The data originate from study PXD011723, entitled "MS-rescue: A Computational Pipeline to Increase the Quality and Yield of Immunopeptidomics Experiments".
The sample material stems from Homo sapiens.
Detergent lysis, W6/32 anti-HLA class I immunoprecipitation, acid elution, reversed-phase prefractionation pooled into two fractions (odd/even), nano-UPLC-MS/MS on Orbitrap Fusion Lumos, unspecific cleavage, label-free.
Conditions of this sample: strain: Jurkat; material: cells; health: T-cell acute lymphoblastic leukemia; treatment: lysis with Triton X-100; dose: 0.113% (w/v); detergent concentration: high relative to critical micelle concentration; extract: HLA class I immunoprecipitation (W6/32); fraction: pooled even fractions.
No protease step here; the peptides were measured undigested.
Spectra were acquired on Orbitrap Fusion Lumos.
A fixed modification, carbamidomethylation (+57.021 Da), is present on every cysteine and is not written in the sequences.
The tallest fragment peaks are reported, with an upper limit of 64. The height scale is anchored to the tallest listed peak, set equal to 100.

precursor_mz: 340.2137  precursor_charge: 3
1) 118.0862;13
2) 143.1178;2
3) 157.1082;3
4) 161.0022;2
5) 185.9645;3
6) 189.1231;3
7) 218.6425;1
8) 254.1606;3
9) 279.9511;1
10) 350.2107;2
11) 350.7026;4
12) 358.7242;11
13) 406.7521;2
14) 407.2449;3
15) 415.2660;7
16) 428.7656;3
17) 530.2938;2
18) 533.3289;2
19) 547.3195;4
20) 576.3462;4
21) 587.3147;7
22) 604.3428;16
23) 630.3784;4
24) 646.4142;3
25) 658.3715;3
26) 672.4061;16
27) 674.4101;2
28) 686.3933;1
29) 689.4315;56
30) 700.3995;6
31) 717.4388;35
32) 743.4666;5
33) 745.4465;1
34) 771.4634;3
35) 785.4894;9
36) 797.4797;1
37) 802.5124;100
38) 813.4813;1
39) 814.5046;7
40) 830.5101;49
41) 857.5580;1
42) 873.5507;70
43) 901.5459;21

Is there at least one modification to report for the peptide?
No modification to report.

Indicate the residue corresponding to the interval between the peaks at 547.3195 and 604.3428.
The distance between the peaks is 57.0233, which fits the residue mass of glycine (G), 57.0215.

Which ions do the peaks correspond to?
y1 +V 118.0862 | y2 +A 189.1231 | b2 +RP 254.1606 | b4 +HR 547.3195 | b5 +G 604.3428 | b7 +IL 830.5101 | b8 +A 901.5459 | b4-17 530.2938 | b5-17 587.3147 | b6-17 700.3995 | b6-18(2+) 350.2107 | b6-17(2+) 350.7026 | b7-17 813.4813 | b7-18(2+) 406.7521 | b7-17(2+) 407.2449 | a5 576.3462 | a7 802.5124 | a8 873.5507 | internal-PHRGIL 674.4101

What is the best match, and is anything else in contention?
RPHRGILAV
Posterior probability: 99%

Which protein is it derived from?
Unconventional myosin-Ig (MYO1G, B0I1T2), residues 459 to 467.

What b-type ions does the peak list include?
b2, b4, b5, b7 and b8.

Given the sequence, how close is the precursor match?
Compared with the calculated m/z (340.2138), the error amounts to -0.3 ppm.

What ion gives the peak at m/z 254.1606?
That peak, m/z 254.1606, is b2: the first 2 residues (RP), charge 1+.